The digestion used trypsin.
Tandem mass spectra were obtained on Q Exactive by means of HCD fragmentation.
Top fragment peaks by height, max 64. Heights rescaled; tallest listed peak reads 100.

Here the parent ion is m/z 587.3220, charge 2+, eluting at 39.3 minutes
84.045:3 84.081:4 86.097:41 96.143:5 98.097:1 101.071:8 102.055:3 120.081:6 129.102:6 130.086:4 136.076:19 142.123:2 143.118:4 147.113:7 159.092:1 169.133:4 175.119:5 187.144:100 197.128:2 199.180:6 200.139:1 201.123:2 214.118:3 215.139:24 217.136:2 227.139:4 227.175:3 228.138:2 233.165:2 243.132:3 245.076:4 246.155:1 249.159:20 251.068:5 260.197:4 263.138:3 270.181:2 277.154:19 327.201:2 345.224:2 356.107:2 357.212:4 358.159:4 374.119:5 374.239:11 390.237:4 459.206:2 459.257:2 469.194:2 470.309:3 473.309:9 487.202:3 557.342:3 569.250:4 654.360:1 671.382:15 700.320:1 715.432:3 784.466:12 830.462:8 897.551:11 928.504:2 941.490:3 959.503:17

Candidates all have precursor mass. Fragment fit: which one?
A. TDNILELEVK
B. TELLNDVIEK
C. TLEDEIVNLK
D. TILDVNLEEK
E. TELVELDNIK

Choice C, TLEDEIVNLK.

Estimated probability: 99%
What each peak is:
- y1, 147.113
- y2, 260.197
- y3, 374.239
- y4, 473.309
- y6, 715.432
- y7, 830.462
- y8, 959.503
- b2, 215.139
- b4, 459.206
- y1-H2O, 129.102
- y1-NH3, 130.086
- y3-NH3, 357.212
- y8-H2O, 941.490
- b2-H2O, 197.128
- a2, 187.144
- int. VN, 214.118
- int. LE, 243.132
- int. ED, 245.076
- int. IVN, 327.201
- int. EDE-H2O, 356.107
- int. LED, 358.159
- int. EDE, 374.119
- int. LEDE, 487.202
- imm(E-H2O), 84.045
- imm(K-NH3), 84.081
- imm(L/I), 86.097
- imm(E), 102.055